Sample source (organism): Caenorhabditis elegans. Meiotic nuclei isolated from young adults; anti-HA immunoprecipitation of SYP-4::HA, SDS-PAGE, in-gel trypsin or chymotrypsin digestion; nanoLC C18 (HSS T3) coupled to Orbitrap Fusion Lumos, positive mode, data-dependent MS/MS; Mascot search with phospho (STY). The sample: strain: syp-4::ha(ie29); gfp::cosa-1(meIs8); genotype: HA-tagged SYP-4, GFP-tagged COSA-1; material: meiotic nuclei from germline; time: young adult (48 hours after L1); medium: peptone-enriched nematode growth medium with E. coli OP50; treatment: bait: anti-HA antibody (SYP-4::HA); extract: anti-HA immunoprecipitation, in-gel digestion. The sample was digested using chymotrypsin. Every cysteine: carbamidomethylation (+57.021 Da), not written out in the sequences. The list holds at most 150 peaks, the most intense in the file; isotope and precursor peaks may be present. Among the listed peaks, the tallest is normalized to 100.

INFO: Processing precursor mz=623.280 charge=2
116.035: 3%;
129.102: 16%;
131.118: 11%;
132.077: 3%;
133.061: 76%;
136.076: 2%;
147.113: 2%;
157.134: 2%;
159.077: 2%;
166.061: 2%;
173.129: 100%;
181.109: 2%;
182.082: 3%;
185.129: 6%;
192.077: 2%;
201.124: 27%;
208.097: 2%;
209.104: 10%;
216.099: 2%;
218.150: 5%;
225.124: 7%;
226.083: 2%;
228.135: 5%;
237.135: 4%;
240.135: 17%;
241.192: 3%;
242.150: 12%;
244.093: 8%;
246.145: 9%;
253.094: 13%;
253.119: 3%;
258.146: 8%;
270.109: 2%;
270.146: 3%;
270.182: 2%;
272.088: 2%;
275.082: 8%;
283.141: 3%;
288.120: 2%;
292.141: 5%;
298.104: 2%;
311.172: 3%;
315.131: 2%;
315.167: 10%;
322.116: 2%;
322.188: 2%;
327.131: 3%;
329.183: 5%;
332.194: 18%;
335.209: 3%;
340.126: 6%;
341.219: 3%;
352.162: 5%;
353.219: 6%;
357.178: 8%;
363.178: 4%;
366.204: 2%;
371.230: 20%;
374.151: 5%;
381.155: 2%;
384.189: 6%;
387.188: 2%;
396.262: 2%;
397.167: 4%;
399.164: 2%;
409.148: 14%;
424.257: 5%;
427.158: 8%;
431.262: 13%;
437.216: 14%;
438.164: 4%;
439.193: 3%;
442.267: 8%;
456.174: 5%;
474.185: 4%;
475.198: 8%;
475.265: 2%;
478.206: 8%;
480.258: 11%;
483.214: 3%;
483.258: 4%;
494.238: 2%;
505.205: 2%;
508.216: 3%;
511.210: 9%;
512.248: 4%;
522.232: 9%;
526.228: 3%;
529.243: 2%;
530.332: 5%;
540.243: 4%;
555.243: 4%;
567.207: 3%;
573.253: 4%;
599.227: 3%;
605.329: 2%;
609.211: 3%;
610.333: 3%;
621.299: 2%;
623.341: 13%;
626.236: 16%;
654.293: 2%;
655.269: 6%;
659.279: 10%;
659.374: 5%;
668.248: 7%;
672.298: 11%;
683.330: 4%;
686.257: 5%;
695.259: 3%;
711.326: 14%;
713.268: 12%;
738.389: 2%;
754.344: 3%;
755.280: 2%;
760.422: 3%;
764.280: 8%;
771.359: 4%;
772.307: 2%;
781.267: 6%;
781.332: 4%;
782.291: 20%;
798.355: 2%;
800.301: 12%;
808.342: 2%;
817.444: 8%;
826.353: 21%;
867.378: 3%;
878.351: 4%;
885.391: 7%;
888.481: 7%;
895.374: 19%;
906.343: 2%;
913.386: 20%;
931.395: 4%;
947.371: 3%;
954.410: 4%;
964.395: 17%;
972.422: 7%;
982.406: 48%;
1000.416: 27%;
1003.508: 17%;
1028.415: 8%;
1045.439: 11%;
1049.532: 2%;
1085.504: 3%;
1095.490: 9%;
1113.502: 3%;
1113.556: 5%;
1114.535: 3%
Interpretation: SLNCVHDSSIN [99%]
Modified residues: only the fixed ones
Theoretical neutral mass: 1244.5456 Da
Intensity explained: 47%
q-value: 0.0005
Source protein: Nop domain-containing protein (nol-58, O45012)
Location: 102-112
Taxon: Caenorhabditis elegans
Measured neutral mass: 1244.545 Da
Peptide ends: one end was not made by the enzyme
Peak labels: 116.035 y(1)-NH3 | 133.061 y(1) | 173.129 a(2) | 201.124 b(2) | 228.135 y(2)-H2O | 237.135 internal-VH | 246.145 y(2) | 253.094 internal-HD | 275.082 internal-NC | 315.167 b(3) | 322.116 internal-HDS-H2O | 340.126 internal-HDS | 352.162 internal-VHD | 374.151 internal-NCV | 397.167 internal-CVH | 427.158 internal-HDSS | 439.193 internal-VHDS | 475.198 b(4) | 511.210 internal-NCVH | 655.269 y(6)-NH3 | 672.298 y(6) | 683.330 a(6) | 711.326 b(6) | 754.344 y(7)-NH3 | 771.359 y(7) | 798.355 a(7) | 808.342 b(7)-H2O | 826.353 b(7) | 885.391 a(8) | 895.374 b(8)-H2O | 913.386 b(8) | 931.395 y(8) | 972.422 a(9) | 982.406 b(9)-H2O | 1000.416 b(9) | 1028.415 y(9)-NH3 | 1045.439 y(9) | 1085.504 a(10) | 1095.490 b(10)-H2O | 1113.502 b(10)